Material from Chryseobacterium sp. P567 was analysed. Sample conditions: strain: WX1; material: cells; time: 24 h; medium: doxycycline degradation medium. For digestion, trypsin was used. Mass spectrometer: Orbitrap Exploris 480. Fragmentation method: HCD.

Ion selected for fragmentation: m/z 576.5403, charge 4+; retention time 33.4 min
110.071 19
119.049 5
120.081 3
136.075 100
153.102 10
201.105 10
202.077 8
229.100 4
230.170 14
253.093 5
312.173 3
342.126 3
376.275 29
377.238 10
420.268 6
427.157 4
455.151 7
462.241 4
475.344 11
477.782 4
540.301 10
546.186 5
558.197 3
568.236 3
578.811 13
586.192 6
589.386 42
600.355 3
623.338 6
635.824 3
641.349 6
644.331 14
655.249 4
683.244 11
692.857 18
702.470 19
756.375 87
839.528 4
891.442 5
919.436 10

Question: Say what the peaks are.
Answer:
| m/z | ion |
|---|---|
| 136.075 | imm. Y |
| 756.375 | b4+ |
| 589.386 | y3+ |
| 376.275 | y1+ |
| 702.470 | y4+ |
| 110.071 | imm. H |
| 692.857 | y10++ |
| 230.170 | tag ion |
| 644.331 | y9++ |
| 578.811 | y8++ |
| 683.244 | int. PMSDDH |
| 475.344 | y2+ |
| 377.238 | b1+ |
| 919.436 | b5+ |
| 540.301 | b2+ |
| 201.105 | int. PM-CO |
| 455.151 | int. SDDH |
| 641.349 | b3+ |
| 420.268 | y5++ |
| 623.338 | b3-H2O+ |
| 546.186 | int. PMSDD |
| 891.442 | a5+ |
| 253.093 | int. DH |
| 839.528 | y5+ |
| 229.100 | int. PM |
| 462.241 | y10+++ |
| 477.782 | y6++ |
| 120.081 | imm. F |
| 635.824 | y9-NH3++ |

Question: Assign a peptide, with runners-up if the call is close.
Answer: [+229.1629]-FYTDYPMSDDHINVK[+229.1629] (99%)

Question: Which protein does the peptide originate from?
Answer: Exonuclease domain-containing protein (EG352_19355, A0AAD0Z3X7, Chryseobacterium indologenes), residues 117 to 131; number of other genes with the same peptide: 1.

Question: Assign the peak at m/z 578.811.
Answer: m/z: 578.811 | Ion: y8++ | Description: the last 8 residues (SDDHINVK), charge 2+

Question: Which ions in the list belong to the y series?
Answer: y1, y2, y3, y4, y5, y6, y8, y9 and y10.

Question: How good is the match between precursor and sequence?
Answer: We calculate m/z 576.5409, so the error is -1.1 ppm.